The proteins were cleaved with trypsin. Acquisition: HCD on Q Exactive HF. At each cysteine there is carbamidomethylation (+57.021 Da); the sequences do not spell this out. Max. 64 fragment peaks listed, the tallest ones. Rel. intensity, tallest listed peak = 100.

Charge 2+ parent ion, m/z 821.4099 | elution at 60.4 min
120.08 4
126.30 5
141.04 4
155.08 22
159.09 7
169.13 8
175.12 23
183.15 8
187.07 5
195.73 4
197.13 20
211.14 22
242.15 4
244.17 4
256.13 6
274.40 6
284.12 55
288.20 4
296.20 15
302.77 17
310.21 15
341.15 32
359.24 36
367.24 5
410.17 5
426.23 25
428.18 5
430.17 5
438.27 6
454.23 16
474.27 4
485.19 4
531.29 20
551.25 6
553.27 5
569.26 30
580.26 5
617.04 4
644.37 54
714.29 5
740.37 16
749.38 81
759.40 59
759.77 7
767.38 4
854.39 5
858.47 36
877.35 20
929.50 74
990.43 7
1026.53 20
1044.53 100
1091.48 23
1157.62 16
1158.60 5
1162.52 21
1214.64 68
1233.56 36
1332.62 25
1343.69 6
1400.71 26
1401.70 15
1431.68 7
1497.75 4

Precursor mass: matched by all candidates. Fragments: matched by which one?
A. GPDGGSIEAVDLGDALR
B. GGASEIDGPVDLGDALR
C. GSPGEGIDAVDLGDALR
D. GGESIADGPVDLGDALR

C

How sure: confident, 99%
Assignments:
155.08  int. PG
175.12  y1
187.07  int. GE
284.12  int. PGE
288.20  y2
341.15  int. PGEG
359.24  y3
410.17  b5-18
428.18  b5
454.23  int. PGEGI
474.27  y4
485.19  b6
531.29  y5
569.26  int. PGEGID
644.37  y6
740.37  y15-18^2
749.38  y15^2
759.40  y7
858.47  y8
929.50  y9
1026.53  y10-18
1044.53  y10
1157.62  y11
1214.64  y12
1343.69  y13
1400.71  y14
1497.75  y15